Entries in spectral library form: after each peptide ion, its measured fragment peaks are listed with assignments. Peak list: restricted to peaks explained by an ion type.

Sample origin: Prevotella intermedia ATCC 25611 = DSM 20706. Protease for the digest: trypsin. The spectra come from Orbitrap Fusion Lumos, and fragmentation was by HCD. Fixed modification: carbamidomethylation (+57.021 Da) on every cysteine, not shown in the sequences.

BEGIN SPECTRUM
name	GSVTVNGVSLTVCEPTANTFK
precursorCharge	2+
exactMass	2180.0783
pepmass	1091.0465
M/Z       intensity label
129.102   97        y1-H2O
147.113   113       y1
172.071   79        int(NG)
173.128   142       int(VT-CO)
183.113   146       int(VT-H2O)
201.123   273       int(VT)
226.119   258       b3-H2O
244.129   123       b3
252.134   58        int(PTA-H2O)
270.145   128       int(PTA)
271.140   223       int(VNG)
290.081   98        int(CE)
294.181   121       y2
327.167   693       b4-H2O
345.177   333       b4
372.188   70        int(TVNG)
384.189   137       int(PTAN)
395.229   95        y3
426.235   331       b5-H2O
444.246   56        b5
485.236   88        int(PTANT)
492.247   92        y4-NH3
509.273   303       y4
540.278   59        b6-H2O
541.264   76        b6-NH3
580.309   176       y5
597.300   74        b7-H2O
598.286   104       b7-NH3
615.311   75        b7
681.353   64        y6
696.369   72        b8-H2O
760.401   102       y7-H2O
778.410   999       y7
889.439   97        y8-H2O
907.453   178       y8
1050.463  78        y9-NH3
1051.464  89        y9-NH3 M+1
1067.484  380       y9
1068.487  479       y9 M+1
1166.553  210       y10
1267.599  280       y11
1380.684  88        y12
1467.716  302       y13
1623.805  88        y15
1737.852  76        y16
END SPECTRUM
Probability: 99%

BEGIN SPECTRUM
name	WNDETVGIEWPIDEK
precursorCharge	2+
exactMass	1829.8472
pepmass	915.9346
M/Z       intensity label
129.102   36        y1-H2O
130.086   24        y1-NH3
143.118   19        int(GI-CO)
147.113   62        y1
159.092   460       imm. W
171.113   28        int(GI)
183.149   46        int(PI-CO)
211.144   27        int(PI)
230.077   54        int(ND)
245.077   33        int(DE)
258.145   97        y2-H2O
276.156   130       y2
284.103   213       b2-NH3
288.134   16        int(EW-CO)
300.155   33        int(GIE)
301.130   96        b2
316.129   34        int(EW)
326.171   143       int(PID)
328.114   44        int(DET-H2O)
346.125   39        int(DET)
359.120   43        int(NDE)
373.172   23        y3-H2O
391.183   194       y3
397.223   15        int(WPI)
399.130   173       b3-NH3
399.225   18        int(VGIE)
416.157   90        b3
455.214   122       int(PIDE)
460.168   31        int(NDET)
486.236   32        int(GIEW)
504.267   40        y4
512.250   41        int(WPID)
517.205   15        a4
528.173   69        b4-NH3
545.200   32        b4
583.307   83        y5-H2O
601.320   999       y5
628.237   32        b5-H2O
629.224   53        b5-NH3
646.247   16        b5
727.306   15        b6-H2O
728.295   19        b6-NH3
745.317   13        b6
769.389   35        y6-H2O
785.312   21        b7-NH3
787.399   275       y6
898.429   49        y7-H2O
1029.525  36        y8
1086.547  283       y9
1185.614  90        y10
1286.662  67        y11
1287.664  81        y11 M+1
1415.704  23        y12
1530.730  32        y13
1531.732  45        y13 M+1
1644.776  14        y14
1645.775  20        y14 M+1
END SPECTRUM
Probability: 99%

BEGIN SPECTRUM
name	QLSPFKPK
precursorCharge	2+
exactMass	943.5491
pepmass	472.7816
M/Z       intensity label
84.044    72        imm. Q-NH3
84.080    198       imm. K-NH3
86.096    999       imm. L/I
101.071   76        a1
101.107   47        imm. K
120.081   124       imm. F
129.102   981       y1-H2O
130.086   128       y1-NH3
147.113   203       y1
157.097   79        int(SP-CO)
173.128   44        int(LS-CO)
185.092   112       int(SP)
201.123   178       int(LS)
214.155   417       a2
217.134   145       int(PF-CO)
224.139   184       b2-H2O
225.123   136       b2-NH3
226.155   185       y2-H2O
242.150   133       b2
244.166   582       y2
245.128   135       int(PF)
276.171   142       int(FK)
308.695   444       y5(2+)
311.172   170       b3-H2O
312.155   80        b3-NH3
329.182   45        b3
332.161   127       int(SPF)
352.210   102       y6(2+)
354.250   46        y3-H2O
372.261   171       y3
373.224   307       int(PFK)
390.724   51        b7-H2O(2+)
460.256   169       int(SPFK)
463.777   427       precursor-H2O(2+)
501.315   91        y4-H2O
519.330   173       y4
555.296   34        b5-H2O
616.382   457       y5
683.388   127       b6-H2O
703.413   525       y6
816.499   46        y7
END SPECTRUM
Probability: 99%